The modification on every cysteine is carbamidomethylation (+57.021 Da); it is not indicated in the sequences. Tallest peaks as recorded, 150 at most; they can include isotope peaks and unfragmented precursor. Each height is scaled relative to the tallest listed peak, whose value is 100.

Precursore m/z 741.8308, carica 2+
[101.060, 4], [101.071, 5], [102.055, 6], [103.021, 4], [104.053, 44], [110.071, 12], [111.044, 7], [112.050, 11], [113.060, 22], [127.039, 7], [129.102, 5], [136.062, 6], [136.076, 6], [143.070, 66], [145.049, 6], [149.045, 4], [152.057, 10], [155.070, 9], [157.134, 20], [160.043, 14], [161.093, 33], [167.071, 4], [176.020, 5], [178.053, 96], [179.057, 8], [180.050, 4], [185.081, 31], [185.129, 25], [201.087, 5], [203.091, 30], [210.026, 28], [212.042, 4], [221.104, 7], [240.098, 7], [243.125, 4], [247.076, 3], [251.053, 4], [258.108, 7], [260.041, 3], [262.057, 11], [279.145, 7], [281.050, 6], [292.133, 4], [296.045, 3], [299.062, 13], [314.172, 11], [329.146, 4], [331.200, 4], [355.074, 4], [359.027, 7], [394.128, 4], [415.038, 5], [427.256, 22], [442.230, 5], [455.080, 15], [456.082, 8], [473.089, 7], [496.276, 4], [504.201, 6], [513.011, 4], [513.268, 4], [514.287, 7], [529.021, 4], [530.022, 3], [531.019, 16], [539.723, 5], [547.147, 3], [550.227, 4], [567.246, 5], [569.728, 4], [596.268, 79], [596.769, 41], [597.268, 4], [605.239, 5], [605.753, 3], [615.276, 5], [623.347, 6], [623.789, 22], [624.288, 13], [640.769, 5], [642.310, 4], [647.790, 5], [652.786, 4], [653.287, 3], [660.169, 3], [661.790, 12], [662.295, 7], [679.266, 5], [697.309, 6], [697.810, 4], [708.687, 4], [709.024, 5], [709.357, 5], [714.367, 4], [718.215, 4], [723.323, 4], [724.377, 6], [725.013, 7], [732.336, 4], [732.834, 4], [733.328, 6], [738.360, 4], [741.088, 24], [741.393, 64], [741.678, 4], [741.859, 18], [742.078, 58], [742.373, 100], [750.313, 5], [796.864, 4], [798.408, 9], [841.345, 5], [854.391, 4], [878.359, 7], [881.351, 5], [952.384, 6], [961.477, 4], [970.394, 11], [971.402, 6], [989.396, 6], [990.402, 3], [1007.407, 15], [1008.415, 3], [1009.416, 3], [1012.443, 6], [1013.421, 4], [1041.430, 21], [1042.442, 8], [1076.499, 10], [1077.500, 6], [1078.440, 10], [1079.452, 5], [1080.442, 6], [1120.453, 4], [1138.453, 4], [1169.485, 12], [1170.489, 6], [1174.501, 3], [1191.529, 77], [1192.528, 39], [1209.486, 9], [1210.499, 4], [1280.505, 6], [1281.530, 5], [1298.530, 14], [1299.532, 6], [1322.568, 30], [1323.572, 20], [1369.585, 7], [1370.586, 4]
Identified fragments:
y(2) +AA: 161.093
y(3) +M: 292.133
y(7): 841.345
y(8) +E: 970.394
y(9) +A: 1041.430
y(10) +Q: 1169.485
y(11) +E: 1298.530
y(12) +A: 1369.585
b(2) +LA: 185.129
b(3) +E: 314.172
b(4) +Q: 442.230
b(5) +A: 513.268
b(6) +E: 642.310
b(7) +R: 798.408
b(8) +Y: 961.477
b(9) +D: 1076.499
b(10) +D: 1191.529
b(10)(2+): 596.268
b(11) +M: 1322.568
b(11)(2+): 661.790
b(12)(2+) +A: 697.309
y(8)-H2O: 952.384
y(11)-H2O(2+): 640.769
b(10)-NH3: 1174.501
b(11)-H2O(2+): 652.786
a(2): 157.134
parent-NH3(2+): 733.328
int AEQ: 329.146
int YDD: 394.128
int RYDD: 550.227
immonium Q: 101.071
immonium E: 102.055
immonium M: 104.053
immonium Y: 136.076
b(10)(2+) iso1: 596.769
b(10)(2+) iso2: 597.268
b(11)-H2O(2+) iso1: 653.287
b(11)(2+) iso1: 662.295
b(12)(2+) iso1: 697.810
y(8) iso1: 971.402
y(9) iso1: 1042.442
b(9) iso1: 1077.500
y(10) iso1: 1170.489
b(10) iso1: 1192.528
y(11) iso1: 1299.532
b(11) iso1: 1323.572
y(12) iso1: 1370.586
Possible identities: {"LAEQAERYDDMAA": "99%"}
Modifications: none | Theoretical neutral mass: 1481.6457 Da | Error: +0.9 ppm | Explained intensity: 37% | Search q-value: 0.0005 | Neutral mass: 1481.647 Da

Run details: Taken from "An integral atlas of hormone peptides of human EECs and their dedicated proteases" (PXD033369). Species: Homo sapiens. Proteolysis: trypsin. MS instrument: Orbitrap Exploris 480.